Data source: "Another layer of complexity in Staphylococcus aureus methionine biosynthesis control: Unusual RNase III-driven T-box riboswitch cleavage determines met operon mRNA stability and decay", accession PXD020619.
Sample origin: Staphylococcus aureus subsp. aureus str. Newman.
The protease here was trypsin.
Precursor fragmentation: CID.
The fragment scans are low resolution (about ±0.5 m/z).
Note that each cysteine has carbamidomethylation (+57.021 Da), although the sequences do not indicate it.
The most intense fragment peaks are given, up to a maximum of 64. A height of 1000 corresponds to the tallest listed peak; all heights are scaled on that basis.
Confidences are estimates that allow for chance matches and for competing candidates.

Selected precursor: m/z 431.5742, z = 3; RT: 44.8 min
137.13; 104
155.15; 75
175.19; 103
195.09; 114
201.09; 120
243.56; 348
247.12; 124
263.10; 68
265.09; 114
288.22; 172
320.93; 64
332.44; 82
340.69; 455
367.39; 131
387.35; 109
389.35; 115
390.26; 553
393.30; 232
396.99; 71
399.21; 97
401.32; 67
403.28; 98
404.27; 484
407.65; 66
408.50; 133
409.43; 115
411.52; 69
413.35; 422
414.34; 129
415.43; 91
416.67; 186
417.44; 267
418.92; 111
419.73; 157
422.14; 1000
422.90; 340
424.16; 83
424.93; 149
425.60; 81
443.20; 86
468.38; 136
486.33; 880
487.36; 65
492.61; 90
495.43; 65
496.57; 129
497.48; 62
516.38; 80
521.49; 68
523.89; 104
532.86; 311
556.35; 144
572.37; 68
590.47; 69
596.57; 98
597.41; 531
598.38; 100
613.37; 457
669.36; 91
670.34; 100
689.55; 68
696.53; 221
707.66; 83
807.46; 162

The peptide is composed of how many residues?
11 amino acid residues.

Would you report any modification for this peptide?
None.

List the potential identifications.
DIIRDGHPTLR 99%

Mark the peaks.
175.19 -> y1 | 288.22 -> y2 | 389.35 -> y3 | 486.33 -> y4 | 340.69 -> y6++ | 532.86 -> y9++ | 613.37 -> b5 | 670.34 -> b6 | 807.46 -> b7 | 404.27 -> b7++ | 201.09 -> a2 | 425.60 -> precursor-H2O+++ | 487.36 -> y4 isotope